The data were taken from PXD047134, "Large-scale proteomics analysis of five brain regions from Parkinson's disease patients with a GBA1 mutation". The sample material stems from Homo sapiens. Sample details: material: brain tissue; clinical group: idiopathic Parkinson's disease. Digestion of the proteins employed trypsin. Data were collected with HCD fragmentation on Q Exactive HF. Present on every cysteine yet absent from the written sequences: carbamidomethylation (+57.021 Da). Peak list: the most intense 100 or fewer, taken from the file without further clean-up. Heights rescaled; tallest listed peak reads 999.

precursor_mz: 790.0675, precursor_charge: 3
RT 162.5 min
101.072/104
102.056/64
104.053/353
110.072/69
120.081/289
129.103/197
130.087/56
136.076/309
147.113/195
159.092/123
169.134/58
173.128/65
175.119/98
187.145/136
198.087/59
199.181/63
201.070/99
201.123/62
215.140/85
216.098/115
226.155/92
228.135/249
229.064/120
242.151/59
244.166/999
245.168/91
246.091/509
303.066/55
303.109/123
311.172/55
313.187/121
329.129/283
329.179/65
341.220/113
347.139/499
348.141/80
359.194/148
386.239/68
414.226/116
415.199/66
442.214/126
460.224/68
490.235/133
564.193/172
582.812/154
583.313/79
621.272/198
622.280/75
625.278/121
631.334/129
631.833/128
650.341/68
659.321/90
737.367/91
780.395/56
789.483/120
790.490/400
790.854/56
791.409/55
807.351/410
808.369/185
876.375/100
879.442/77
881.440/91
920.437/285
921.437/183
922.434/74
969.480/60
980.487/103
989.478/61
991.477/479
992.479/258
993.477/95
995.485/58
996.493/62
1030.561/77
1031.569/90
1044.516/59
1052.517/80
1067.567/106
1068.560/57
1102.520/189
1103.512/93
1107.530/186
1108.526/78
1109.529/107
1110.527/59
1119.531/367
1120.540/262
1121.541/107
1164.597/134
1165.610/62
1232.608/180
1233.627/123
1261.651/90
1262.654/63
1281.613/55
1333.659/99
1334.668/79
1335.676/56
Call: CDVIHPVTGQPPPYVVEWFK (very likely)
PTMs: only the fixed ones | Formula: C112H162N26O29S | Calculated mass: 2367.1722 Da | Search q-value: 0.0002 | Taxon: Homo sapiens | Stretches of unproven order: C1-H5, P6-G9, P13-F19
Fragment ions: 347.14 -> a3+; 136.08 -> immonium Y; 120.08 -> immonium F; 129.10 -> y1-H2O+; 147.11 -> y1+; 1102.52 -> b19-H2O++; 1107.53 -> b10+; 582.81 -> y9++; 1164.60 -> y9+; 490.24 -> b9++; 631.33 -> y10++; 631.83 -> y10++ M+1; 159.09 -> immonium W; 625.28 -> b5+; 1109.53 -> b10+ M+2; 1067.57 -> y8+; 101.07 -> immonium Q; 1261.65 -> y10+; 348.14 -> a3+ M+1; 583.31 -> y9++ M+1; 1108.53 -> b10+ M+1; 110.07 -> immonium H; 415.20 -> int VEW; 102.06 -> immonium E; 1262.65 -> y10+ M+1; 1165.61 -> y9+ M+1; 1110.53 -> b10+ M+3; 130.09 -> y1-NH3+
Apparently also in the isolation window: MNTLQAIWMMDPK/2 at m/z 789.88, with 244.17 -> y2+; 246.09 -> b2+; 359.19 -> y3+; 460.22 -> b4+; 621.27 -> y5+; 659.32 -> b6+; 807.35 -> y6+; 920.44 -> y7+; 991.48 -> y8+; 1119.53 -> y9+; 1333.66 -> y11+